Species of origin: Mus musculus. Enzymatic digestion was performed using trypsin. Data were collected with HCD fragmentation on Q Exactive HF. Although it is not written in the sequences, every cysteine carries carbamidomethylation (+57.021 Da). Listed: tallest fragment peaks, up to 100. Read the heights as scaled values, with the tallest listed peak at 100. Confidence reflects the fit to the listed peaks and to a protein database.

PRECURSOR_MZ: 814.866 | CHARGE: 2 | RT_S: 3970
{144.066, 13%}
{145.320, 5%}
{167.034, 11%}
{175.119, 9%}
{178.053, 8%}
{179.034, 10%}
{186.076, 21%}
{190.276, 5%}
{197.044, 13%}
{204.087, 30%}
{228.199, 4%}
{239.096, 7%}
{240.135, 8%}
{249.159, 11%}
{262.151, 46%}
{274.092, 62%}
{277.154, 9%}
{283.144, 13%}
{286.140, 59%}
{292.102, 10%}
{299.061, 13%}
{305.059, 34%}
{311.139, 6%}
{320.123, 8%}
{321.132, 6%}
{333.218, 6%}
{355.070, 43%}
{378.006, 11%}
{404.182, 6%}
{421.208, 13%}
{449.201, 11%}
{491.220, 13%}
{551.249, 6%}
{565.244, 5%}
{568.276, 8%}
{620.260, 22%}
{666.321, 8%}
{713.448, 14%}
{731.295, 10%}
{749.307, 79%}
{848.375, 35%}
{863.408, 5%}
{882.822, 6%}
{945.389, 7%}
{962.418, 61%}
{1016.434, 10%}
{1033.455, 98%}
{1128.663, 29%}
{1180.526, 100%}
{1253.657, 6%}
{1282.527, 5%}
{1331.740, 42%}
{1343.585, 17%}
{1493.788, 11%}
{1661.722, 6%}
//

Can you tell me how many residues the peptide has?
A total of 14 residues.

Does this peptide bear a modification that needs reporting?
No, none.

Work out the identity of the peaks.
175.119 (y1+ +R) | 262.151 (y2+ +S) | 491.220 (y4+ +ND) | 620.260 (y5+ +E) | 749.307 (y6+ +E) | 848.375 (y7+ +V) | 962.418 (y8+ +N) | 1033.455 (y9+ +A) | 1180.526 (y10+ +F) | 1343.585 (y11+ +Y) | 286.140 (b3+ +GDL) | 449.201 (b4+ +Y) | 731.295 (y6-H2O+) | 945.389 (y8-NH3+) | 1016.434 (y9-NH3+) | 421.208 (a4+) | 249.159 (internal LY-CO) | 277.154 (internal LY) | 283.144 (internal YF-CO) | 311.139 (internal YF)

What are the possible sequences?
  GDLYFANVEENDSR: confident

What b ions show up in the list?
b3 and b4.